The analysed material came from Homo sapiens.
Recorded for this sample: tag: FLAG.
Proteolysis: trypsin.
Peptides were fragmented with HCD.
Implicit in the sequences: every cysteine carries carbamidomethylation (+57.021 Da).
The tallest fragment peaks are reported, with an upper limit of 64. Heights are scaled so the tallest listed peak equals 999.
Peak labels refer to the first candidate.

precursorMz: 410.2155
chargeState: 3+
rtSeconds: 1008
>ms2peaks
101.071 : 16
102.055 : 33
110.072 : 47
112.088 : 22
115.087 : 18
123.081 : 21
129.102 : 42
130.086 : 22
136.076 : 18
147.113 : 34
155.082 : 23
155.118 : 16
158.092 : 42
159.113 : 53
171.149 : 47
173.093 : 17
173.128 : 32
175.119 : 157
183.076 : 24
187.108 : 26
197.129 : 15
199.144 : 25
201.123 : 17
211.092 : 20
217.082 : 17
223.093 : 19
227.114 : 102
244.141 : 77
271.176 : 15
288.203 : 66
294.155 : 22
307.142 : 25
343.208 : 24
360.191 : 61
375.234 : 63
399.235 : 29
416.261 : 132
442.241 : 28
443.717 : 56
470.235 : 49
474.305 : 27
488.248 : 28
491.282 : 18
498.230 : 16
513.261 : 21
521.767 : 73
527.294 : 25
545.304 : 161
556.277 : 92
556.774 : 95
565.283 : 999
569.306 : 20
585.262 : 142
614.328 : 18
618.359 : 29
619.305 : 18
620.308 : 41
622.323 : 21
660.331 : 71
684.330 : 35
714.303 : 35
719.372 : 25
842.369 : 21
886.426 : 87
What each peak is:
175.12  y1
288.20  y2
416.26  y3
545.30  y4
660.33  y5
886.43  y7
443.72  y7++
521.77  y8++
565.28  y9++
187.11  b2
343.21  b3
569.31  b5
684.33  b6
158.09  y1-NH3
271.18  y2-NH3
399.24  y3-NH3
527.29  y4-H2O
556.28  y9-H2O++
556.77  y9-NH3++
159.11  a2
244.14  internal SR
470.24  internal SRPE
498.23  internal RPEN[+0.9840]
101.07  immonium Q
102.06  immonium E
112.09  immonium R-NH3
Interpretation: VSRPEN[+0.9840]EQLR
Confidence: 99%
Modified residues: deamidation on N6; Theoretical neutral mass: 1227.6208 Da; Matched intensity: 67%; Protein match: Protein LSM14 homolog A (LSM14A, Q8ND56); Protein positions: 244-253; Organism: Homo sapiens; Precursor neutral mass: 1227.625 Da